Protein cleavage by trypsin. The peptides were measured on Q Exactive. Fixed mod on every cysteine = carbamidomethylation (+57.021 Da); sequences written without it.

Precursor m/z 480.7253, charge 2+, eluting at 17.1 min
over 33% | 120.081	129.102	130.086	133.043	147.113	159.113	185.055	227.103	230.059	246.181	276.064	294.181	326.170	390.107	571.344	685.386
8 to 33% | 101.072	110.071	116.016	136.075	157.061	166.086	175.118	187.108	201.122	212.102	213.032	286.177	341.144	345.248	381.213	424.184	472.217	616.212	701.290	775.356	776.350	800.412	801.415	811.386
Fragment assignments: 147.113 y(1)+, 246.181 y(2)+, 345.248 y(3)+, 571.344 y(5)+, 286.177 y(5)++, 685.386 y(6)+, 800.412 y(7)+, 276.064 b(2)+, 390.107 b(3)+, 129.102 y(1)-H2O+, 130.086 y(1)-NH3+, 133.043 a(1)+, 212.102 int NP, 227.103 int PE, 326.170 int PEV, 341.144 int NPE
Hits:
#1 CDNPEVVK 99%
Mods: only the fixed ones
Molecular formula: C39H65N11O15S
Theoretical neutral mass: 959.4382 Da
Mass error: -2.3 ppm
Explained intensity: 62%
Backbone bonds with an ion: 6 of 7
Measured neutral mass: 959.436 Da
Order taken from the database: P4-E5